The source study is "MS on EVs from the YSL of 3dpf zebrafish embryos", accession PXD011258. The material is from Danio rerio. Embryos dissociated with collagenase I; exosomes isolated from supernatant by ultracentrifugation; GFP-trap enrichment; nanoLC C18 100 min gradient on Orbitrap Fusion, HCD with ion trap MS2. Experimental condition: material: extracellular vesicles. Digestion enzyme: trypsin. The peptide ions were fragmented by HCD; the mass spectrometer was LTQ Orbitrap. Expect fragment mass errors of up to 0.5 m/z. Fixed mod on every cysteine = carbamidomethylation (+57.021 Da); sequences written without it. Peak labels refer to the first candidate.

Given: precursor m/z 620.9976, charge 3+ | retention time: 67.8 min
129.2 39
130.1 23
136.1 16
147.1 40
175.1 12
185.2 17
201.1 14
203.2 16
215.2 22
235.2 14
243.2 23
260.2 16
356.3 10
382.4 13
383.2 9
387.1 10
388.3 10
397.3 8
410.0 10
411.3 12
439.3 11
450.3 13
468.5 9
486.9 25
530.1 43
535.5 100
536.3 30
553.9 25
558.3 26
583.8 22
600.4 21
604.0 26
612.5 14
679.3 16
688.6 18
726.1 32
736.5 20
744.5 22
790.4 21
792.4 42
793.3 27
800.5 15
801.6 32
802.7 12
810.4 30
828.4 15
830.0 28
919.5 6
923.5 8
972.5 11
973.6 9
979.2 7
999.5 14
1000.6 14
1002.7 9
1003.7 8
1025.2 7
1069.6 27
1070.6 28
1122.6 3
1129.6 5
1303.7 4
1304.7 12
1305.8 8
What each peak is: y1 147.1, y2 260.2, y8 972.5, y8++ 486.9, y9 1069.6, y9++ 535.5, y10++ 604.0, y11 1303.7, y12++ 726.1, y13+++ 530.1, y14++ 830.0, y14+++ 553.9, b2 203.2, b4 411.3, b5 558.3, b7 792.4, b12++ 688.6, b14++ 801.6, y1-H2O 129.2, y2-NH3 243.2, y3-NH3 356.3, b2-H2O 185.2, b12-H2O++ 679.3, a2 175.1, b7 iso1 793.3, y8 iso1 973.6
Proposed sequence: TTAHFPHPPQCTLLIK
Reliability: 99%
PTMs: only the fixed ones; Chemical formula: C85H133N23O22S; Calculated mass: 1859.9716 Da; Mass error: -0.4 ppm; Matched intensity: 56%; Backbone bonds with an ion: 10 of 15; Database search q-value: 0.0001; Source protein: ER membrane protein complex subunit 1 (emc1, A0A8M9PDY1); Location: 548-563; Species: Danio rerio; Neutral mass: 1859.971 Da